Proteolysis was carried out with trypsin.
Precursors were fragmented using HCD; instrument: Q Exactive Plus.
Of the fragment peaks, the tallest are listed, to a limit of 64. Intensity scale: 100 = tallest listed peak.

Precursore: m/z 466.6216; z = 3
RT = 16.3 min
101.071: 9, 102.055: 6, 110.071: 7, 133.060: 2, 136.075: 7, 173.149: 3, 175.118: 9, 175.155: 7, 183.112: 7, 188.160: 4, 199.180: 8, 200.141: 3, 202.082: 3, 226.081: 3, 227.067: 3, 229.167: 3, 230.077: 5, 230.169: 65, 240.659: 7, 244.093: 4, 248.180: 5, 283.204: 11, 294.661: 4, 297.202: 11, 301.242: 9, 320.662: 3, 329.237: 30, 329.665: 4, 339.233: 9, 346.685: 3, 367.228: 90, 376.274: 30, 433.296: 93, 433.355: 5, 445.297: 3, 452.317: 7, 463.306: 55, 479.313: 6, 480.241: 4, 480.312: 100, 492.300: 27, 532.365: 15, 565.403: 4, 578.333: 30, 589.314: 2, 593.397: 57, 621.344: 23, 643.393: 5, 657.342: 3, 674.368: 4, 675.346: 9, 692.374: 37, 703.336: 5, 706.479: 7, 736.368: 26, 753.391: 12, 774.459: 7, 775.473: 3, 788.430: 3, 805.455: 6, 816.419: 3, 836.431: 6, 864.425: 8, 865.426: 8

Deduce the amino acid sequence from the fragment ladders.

The precursor at m/z 466.6216 with charge 3+ has a neutral mass of 1396.843 Da.

y ions read from the C-terminal end; the starting point is water plus a proton (19.018):
y1 376.274: +357.256 = K(+229.16)
y2 463.306: +87.032 = S
y3 578.333: +115.027 = D
y4 692.374: +114.041 = N
y5 805.455: +113.081 = L/I
Subtract the last y ion from the whole peptide (MH+): 592.40 = an unread stretch

In the b series, reading runs from the N-terminus and begins at a proton (1.007):
b1 367.228: +366.221 = H with the terminal +229.16
b2 480.312: +113.084 = L/I
b3 593.397: +113.085 = L/I
b4 706.479: +113.082 = L/I

Answer: the peptide is [+229.1629]-HILINDSK[+229.1629], with calculated mass 1396.844 Da. These steps cannot tell L from I.

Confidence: very strong
Explained peaks:
110.071	immonium H
202.082	internal ND-CO
230.077	internal ND
230.169	tag ion
240.659	b2++
297.202	b3++
339.233	a1+
367.228	b1+
376.274	y1+
445.297	y2-H2O+
452.317	a2+
463.306	y2+
480.312	b2+
565.403	a3+
578.333	y3+
593.397	b3+
674.368	y4-H2O+
675.346	y4-NH3+
692.374	y4+
706.479	b4+
788.430	y5-NH3+
805.455	y5+